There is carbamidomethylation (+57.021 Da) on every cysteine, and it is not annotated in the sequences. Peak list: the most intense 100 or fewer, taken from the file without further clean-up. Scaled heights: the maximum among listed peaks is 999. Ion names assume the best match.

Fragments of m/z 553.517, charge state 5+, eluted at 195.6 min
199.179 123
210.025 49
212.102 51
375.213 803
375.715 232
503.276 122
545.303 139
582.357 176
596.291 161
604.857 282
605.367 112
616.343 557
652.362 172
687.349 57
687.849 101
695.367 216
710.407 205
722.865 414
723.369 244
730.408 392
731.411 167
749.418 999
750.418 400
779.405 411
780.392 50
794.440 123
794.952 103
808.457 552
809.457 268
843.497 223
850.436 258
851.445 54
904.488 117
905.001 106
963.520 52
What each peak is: 503.276 -> y_4; 604.857 -> b_12^2+; 710.407 -> b_14^2+; 730.408 -> y_6; 731.411 -> y_6 isotope; 794.440 -> b_16-H2O^2+; 794.952 -> b_16-NH3^2+; 843.497 -> y_7; 904.488 -> b_18^2+
Best candidate: GKLTGNAIRVPTPNVSMAILNLNLEK [60%]

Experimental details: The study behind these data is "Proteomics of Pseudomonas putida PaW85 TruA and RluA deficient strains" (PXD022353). Derived from Pseudomonas putida KT2440. The sample: strain: PaW85 (KT2440 isogenic); material: whole cells; genotype: truA deletion; medium: M9 glucose + casamino acids; time: mid-log phase. Digestion protease: trypsin. Mass spectrometer used: LTQ Orbitrap XL.